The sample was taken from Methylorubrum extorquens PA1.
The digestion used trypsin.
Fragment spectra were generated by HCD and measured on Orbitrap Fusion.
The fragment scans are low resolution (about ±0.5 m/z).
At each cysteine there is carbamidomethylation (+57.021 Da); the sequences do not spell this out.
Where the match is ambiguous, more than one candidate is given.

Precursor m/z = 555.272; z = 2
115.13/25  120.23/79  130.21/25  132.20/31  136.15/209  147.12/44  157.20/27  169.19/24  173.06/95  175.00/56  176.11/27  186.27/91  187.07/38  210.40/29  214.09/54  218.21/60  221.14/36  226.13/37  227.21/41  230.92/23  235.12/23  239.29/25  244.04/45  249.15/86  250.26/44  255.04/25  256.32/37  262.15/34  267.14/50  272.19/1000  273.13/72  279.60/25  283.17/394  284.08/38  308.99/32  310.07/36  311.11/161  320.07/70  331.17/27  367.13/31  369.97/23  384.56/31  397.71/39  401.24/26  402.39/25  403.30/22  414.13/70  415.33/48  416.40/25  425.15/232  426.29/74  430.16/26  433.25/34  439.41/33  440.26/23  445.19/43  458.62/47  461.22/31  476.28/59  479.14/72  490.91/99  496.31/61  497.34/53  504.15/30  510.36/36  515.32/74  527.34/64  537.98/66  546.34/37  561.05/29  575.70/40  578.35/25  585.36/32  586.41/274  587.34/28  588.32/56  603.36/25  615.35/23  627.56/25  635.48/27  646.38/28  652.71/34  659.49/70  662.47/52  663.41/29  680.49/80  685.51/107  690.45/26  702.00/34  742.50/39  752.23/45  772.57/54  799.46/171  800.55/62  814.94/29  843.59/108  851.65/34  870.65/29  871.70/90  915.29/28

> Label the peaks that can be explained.
272.19 (y_2 +PR), 515.32 (y_5 +GAD), 586.41 (y_6 +A), 685.51 (y_7 +V), 799.46 (y_8 +N), 311.11 (b_2 +YF), 425.15 (b_3 +N), 249.15 (y_5-H2O^2), 578.35 (b_5-NH3), 283.17 (a_2), 496.31 (a_4), 120.23 (immonium F), 426.29 (b_3 M+1), 587.34 (y_6 M+1), 800.55 (y_8 M+1)

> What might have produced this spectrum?
YFNVAGADPR
Confidence in the match: very high, 99%